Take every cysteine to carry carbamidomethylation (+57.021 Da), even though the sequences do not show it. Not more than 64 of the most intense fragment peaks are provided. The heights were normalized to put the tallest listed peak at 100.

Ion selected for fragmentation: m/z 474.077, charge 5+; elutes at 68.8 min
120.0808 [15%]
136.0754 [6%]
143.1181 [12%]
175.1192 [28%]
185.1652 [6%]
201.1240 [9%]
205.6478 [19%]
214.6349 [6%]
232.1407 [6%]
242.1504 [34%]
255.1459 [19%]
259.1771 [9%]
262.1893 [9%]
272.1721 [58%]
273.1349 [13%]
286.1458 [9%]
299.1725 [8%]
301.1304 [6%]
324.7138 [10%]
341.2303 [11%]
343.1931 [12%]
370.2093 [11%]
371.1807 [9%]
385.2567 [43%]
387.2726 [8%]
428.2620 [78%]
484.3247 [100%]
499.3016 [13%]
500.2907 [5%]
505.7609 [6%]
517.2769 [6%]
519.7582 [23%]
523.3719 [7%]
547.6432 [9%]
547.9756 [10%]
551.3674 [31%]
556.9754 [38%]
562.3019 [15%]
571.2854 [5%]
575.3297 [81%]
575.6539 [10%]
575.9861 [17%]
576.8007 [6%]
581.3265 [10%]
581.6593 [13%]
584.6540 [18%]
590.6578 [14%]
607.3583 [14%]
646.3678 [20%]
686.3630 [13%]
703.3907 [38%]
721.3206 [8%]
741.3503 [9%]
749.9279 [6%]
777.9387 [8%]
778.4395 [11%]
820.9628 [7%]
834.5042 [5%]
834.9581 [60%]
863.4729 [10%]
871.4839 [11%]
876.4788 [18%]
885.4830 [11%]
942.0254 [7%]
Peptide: LRAPLPWQHRIEGNTLVIPR [near certain]
Modified residues: none; Chemical formula: C108H176N34O26; Explained intensity: 42%; Backbone bonds with an ion: 11 of 19; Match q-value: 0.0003; Protein match: Basement membrane-specific heparan sulfate proteoglycan core protein (Hspg2, Q05793); Observed mass: 2365.349 Da; Order not shown by the fragments: L1-A3, P4-L5, Q8-G13
Peaks accounted for:
175.12,y1
272.17,y2
385.26,y3
484.32,y4
341.23,b3
551.37,b5
324.71,b6++
834.50,b7
777.94,b13++
834.96,b14++
556.98,b14+++
885.48,b15++
590.66,b15+++
942.03,b16++
255.15,y2-NH3
876.48,b15-H2O++
523.37,a5
778.44,b13++ isotope

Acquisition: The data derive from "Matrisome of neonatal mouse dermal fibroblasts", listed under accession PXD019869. The sample comes from Mus musculus. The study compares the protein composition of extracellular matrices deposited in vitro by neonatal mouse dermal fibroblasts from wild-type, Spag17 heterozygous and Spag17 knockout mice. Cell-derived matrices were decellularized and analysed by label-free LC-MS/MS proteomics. Recorded for this sample: material: extracellular matrix deposited by neonatal dermal fibroblasts; genotype: wild type; extract: decellularized matrix, urea solubilized, deglycosylated, Lys-C/trypsin digest. Proteins were subjected to digestion with trypsin. The instrument used was LTQ Orbitrap Velos.